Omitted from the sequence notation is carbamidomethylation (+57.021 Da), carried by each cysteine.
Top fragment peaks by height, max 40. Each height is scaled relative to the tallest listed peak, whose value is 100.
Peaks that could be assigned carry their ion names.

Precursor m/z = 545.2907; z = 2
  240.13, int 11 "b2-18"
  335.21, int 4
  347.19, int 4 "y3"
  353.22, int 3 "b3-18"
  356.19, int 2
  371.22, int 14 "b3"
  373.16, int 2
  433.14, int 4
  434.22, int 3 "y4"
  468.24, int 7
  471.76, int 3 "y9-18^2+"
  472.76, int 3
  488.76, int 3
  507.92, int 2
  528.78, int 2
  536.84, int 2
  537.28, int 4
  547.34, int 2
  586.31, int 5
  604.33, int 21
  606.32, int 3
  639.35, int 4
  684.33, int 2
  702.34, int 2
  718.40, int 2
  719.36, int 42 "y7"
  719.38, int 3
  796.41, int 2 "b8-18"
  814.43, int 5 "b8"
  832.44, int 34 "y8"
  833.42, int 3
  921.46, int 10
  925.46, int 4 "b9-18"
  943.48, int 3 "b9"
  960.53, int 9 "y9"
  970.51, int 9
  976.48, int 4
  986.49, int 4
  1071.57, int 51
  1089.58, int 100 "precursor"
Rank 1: EKLSTPSAEK
Posterior probability: 70%

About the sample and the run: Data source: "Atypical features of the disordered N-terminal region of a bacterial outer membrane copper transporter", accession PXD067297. The sample analysed here came from Caulobacter vibrioides NA1000. Sample details: strain: NA1000; medium: PYE. Enzymatic digestion was performed using trypsin. These spectra were measured on timsTOF Pro.